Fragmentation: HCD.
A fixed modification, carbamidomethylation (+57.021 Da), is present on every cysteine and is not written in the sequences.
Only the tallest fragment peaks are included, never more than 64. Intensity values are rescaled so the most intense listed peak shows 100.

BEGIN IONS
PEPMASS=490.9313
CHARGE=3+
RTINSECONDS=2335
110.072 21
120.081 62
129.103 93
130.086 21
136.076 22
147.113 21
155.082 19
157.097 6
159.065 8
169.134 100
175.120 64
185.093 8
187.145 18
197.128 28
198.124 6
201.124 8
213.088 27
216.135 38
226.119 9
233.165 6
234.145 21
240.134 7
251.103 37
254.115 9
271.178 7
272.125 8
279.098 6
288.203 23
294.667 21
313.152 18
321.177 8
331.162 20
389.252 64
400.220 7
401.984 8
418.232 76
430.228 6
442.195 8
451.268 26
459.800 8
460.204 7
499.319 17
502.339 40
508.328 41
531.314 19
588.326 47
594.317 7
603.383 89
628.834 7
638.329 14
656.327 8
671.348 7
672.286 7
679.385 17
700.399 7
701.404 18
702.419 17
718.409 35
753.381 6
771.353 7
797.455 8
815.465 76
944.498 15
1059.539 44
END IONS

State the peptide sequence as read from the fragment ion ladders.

The 3+ precursor ion, m/z 490.9313, has neutral mass 1469.772 Da.

y ladder as read from the C-terminus, with water plus a proton (19.018) as the base:
y1 175.120: +156.102 = R
y2 288.203: +113.083 = L/I
y3 389.252: +101.049 = T
y4 502.339: +113.087 = L/I
y5 603.383: +101.044 = T
y6 718.409: +115.026 = D
y7 815.465: +97.056 = P
y8 944.498: +129.033 = E
y9 1059.539: +115.041 = D
Taking the last y ion from MH+ leaves 411.24 = a gap that this step does not resolve

b series, reading in from the N-terminus, initial value a proton (1.007):
b2 197.128: +196.121 = a gap, perhaps P + V
b? 656.327: +459.199 = a gap that this step does not resolve
b? 753.381: +97.054 = P

From b 197.128, y 1059.539 and the neutral mass: 215.12 = a gap, perhaps K + S

Combined: [gap 196.121][gap 215.12]DEPDTLTLR. These steps give only the mass of each gap. Mass does not tell L from I, so L stands for either.

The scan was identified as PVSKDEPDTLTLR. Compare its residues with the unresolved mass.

PV weighs 196.121, for the gap of 196.121.
SK weighs 215.127, for the gap of 215.12.
Calculated mass 1469.773 Da; observed 1469.772 Da.

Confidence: almost certain, 99%
Identified fragments:
a2	169.13
y5	603.38
y7	815.47
y1	175.12
y3	389.25
y9	1059.54
y4	502.34
internal-SK	216.14
y6	718.41
b2	197.13
internal-PD	213.09
y2	288.20
internal-SKD	331.16
internal-SKD-H2O	313.15
y8	944.50
b6	656.33
internal-PD-CO	185.09
y7-H2O	797.46
y6-H2O	700.40
y10++	594.32
internal-SKDE	460.20
y2-NH3	271.18
y11-H2O++	628.83
b7	753.38
internal-VSKD	430.23
internal-SK-H2O	198.12